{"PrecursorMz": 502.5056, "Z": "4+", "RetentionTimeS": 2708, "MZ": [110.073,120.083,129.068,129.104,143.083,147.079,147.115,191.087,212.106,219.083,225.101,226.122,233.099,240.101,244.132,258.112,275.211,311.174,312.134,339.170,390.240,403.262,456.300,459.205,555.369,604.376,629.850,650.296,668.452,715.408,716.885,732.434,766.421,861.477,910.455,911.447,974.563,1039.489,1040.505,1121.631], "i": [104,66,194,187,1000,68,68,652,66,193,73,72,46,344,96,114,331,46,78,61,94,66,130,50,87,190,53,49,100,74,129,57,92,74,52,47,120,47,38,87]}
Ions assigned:
147.12,y1 +K
275.21,y2 +K
390.24,y3 +D
604.38,y5 +TL
732.43,y6 +Q
861.48,y7 +E
974.56,y8 +L
1121.63,y9 +F
629.85,y10++ +H
716.89,y12++ +SS
766.42,y13++ +V
219.08,b2 +SM
129.10,y1-H2O
715.41,y6-NH3
191.09,a2
225.10,int(SH)
240.10,int(EQ-H2O)
244.13,int(DK)
258.11,int(EQ)
312.13,int(SSH)
459.21,int(SSHF)
110.07,imm. H
120.08,imm. F
ID: SMEQVSSHFLEQTLDKK (prob. 0.99)
Elemental formula: C86H139N23O30S; Monoisotopic mass: 2005.9779 Da; Protein: Integrator complex subunit 4 (INTS4, Q96HW7); Protein positions: 308-324; Organism: Homo sapiens; Neutral mass: 2005.993 Da; Order taken from the database: S1-M2, E3-Q4, T13-L14

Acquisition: Organism: Homo sapiens. The fragmentation method was HCD.